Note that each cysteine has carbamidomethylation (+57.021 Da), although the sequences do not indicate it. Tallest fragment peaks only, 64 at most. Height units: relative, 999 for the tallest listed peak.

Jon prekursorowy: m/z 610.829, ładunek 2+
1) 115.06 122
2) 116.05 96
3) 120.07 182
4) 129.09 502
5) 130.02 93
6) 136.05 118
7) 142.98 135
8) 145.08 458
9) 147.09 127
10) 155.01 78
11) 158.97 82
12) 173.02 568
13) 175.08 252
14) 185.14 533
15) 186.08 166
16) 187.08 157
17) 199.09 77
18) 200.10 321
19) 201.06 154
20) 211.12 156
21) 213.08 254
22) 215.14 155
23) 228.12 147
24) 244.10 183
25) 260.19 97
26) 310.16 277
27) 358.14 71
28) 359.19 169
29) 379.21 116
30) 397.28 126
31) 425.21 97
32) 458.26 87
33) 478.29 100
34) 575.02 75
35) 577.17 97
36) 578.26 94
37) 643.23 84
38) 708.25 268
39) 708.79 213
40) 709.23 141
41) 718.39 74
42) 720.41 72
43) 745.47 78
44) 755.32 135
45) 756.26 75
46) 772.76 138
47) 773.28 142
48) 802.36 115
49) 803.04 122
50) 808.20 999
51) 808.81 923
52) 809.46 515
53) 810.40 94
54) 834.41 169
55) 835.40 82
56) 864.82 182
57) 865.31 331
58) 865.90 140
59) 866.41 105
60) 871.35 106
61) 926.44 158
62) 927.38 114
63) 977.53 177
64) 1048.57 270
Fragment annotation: 147.09 y_1 +K; 260.19 y_2 +L; 359.19 y_3 +V; 458.26 y_4 +V; 720.41 y_6 +DF; 834.41 y_7 +N; 977.53 y_8 +E(me); 1048.57 y_9 +A; 173.02 b_2 +TA; 244.10 b_3 +A; 129.09 y_1-H2O; 155.01 b_2-H2O; 745.47 b_7-H2O; 145.08 a_2; 120.07 immonium F; 835.40 y_7 13C
Possible identities:
1. TAAE(me)NDFVVLK	likely, 70%
2. TAAENEFVVLK	unlikely, 15%
Different peptides fit this precursor.

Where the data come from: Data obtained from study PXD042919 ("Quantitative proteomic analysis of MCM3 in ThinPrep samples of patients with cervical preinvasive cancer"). The specimen is from Homo sapiens. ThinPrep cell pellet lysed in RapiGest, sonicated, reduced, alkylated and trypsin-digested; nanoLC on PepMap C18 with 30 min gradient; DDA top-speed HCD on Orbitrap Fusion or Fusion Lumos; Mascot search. Experimental condition: material: cervical cytology cells (ThinPrep liquid-based sample); method: Orbitrap Fusion, DDA. The proteins were cleaved with trypsin. Fragments were measured at unit resolution, so match them within 0.5 m/z.